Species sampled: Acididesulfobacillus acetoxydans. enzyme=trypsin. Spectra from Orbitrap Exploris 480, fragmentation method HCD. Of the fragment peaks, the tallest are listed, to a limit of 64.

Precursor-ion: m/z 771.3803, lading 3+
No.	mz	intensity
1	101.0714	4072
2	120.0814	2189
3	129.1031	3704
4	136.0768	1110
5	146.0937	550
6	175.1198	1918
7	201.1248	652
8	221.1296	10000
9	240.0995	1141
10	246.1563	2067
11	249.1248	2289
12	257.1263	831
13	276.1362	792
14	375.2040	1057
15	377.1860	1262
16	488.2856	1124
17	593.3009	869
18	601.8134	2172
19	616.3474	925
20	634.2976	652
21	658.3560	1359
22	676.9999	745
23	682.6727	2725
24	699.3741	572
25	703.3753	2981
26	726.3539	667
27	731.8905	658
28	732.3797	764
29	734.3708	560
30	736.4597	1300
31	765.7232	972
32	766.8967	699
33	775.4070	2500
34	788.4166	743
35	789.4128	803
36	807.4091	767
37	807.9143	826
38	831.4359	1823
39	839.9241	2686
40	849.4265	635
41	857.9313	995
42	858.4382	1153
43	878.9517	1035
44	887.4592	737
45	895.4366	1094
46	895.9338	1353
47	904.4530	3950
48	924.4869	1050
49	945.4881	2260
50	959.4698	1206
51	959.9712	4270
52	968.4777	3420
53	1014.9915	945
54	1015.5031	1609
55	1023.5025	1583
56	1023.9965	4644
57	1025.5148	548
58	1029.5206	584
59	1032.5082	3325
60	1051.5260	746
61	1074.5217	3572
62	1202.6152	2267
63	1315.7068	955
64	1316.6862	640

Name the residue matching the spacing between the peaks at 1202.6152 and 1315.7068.
Subtraction gives 113.0916, which matches the residue mass of leucine or isoleucine (L/I) (113.0841).

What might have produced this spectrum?
TFQQEESFLKENQSQIEAR
Probability correct: 99%

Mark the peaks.
Q immonium	101.0714
F immonium	120.0814
y1	175.1198
a2	221.1296
y2	246.1563
b2	249.1248
internal QQ	257.1263
internal FQ	276.1362
y3	375.2040
b3	377.1860
y4	488.2856
y10-NH3++	593.3009
y10++	601.8134
y5	616.3474
y11++	658.3560
y6	703.3753
y12++	731.8905
y13-NH3++	766.8967
y13++	775.4070
y7	831.4359
y14++	839.9241
y15-H2O++	895.4366
y15-NH3++	895.9338
y15++	904.4530
y8	945.4881
y16-H2O++	959.4698
y16-NH3++	959.9712
y16++	968.4777
y17-H2O++	1023.5025
y17-NH3++	1023.9965
y17++	1032.5082
y9	1074.5217
y10	1202.6152
y11	1315.7068

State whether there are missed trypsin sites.
Cleavage did not occur after K10; the total is 1.

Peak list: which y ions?
y1, y2, y3, y4, y5, y6, y7, y8, y9, y10, y11, y12, y13, y14, y15, y16 and y17.

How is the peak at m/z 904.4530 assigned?
m/z 904.4530 is y15++: the last 15 residues (EESFLKENQSQIEAR), charge 2+.